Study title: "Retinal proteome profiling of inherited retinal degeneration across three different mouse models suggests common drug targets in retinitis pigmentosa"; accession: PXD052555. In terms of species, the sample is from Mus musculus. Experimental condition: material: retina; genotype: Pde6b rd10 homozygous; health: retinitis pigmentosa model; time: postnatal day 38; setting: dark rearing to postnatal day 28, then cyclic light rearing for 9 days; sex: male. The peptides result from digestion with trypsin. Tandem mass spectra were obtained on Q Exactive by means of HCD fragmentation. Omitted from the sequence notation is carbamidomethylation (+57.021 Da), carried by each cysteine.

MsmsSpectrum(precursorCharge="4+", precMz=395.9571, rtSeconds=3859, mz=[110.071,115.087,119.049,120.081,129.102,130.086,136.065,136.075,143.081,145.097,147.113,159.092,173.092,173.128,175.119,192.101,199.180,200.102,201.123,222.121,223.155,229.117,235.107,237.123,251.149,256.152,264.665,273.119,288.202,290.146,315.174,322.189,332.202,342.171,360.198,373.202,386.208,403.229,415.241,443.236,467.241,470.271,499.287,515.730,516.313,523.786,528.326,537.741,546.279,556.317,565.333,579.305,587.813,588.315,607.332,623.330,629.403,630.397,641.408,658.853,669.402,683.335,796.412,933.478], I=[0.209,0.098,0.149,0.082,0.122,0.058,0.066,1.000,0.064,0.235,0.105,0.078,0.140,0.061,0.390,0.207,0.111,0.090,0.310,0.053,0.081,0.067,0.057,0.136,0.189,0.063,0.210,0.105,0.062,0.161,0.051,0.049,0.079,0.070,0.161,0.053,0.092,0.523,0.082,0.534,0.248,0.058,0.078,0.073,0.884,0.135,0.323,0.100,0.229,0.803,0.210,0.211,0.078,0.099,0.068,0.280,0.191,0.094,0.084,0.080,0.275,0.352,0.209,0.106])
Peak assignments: y1 (175.119), y3 (360.198), y4 (546.279), y5 (683.335), y5 2+ (342.171), y6 (796.412), y7 (933.478), y7 2+ (467.241), y8 2+ (523.786), y9 2+ (587.813), y10 2+ (623.330), y11 2+ (658.853), y9-NH3 2+ (579.305), a2 (237.123), imm(H) (110.071), imm(Y) (136.075), imm(W) (159.092), y9 2+ iso1 (588.315)
Candidate sequences:
#1 YTAAQLHLHWGQR	99%
Theoretical neutral mass: 1579.8008 Da; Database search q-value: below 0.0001; Neutral mass: 1579.799 Da; Order taken from the database: Y1-T2, G11-Q12
Probable co-eluting peptide: ARSQLLILDR [z=3] - y2 (290.146), b3 (315.174), y3 (403.229), b4 (443.236), y4 (516.313), b5 (556.317), b6 (669.402)